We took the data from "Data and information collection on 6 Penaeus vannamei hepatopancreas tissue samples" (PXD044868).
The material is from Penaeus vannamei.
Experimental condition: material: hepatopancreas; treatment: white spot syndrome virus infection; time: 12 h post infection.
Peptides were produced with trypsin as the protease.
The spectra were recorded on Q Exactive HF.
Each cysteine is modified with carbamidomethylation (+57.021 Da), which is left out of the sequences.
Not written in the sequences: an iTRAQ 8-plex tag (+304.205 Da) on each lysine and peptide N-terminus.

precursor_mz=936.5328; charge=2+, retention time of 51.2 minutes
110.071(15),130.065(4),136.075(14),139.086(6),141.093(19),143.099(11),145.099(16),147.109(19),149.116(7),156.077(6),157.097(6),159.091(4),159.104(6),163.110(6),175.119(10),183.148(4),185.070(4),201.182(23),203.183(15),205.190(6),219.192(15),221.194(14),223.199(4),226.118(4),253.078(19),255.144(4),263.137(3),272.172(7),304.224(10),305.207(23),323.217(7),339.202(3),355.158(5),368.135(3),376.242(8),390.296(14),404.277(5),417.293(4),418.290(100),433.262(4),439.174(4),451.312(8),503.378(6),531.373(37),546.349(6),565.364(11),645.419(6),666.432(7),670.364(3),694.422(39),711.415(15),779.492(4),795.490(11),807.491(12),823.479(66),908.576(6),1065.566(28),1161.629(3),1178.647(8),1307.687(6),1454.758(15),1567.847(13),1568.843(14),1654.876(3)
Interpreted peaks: y1 (175.119) | y2 (272.172) | y6 (711.415) | y9 (1065.566) | y10 (1178.647) | y11 (1307.687) | y12 (1454.758) | b1 (418.290) | b2 (565.364) | b4 (807.491) | b7 (1161.629) | y2-NH3 (255.144) | a1 (390.296) | a4 (779.492) | internal LPQ (339.202) | internal PQE (355.158)
Best hit: LFELPQEPIQTPR [99%]
Modifications: only the fixed ones
Molecular formula: C79[13C]7H138N21[15N]O24
Theoretical neutral mass: 1871.0460 Da
Backbone bonds with an ion: 7 of 12
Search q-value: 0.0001
Precursor neutral mass: 1871.051 Da
Cleavage: one end was not made by the enzyme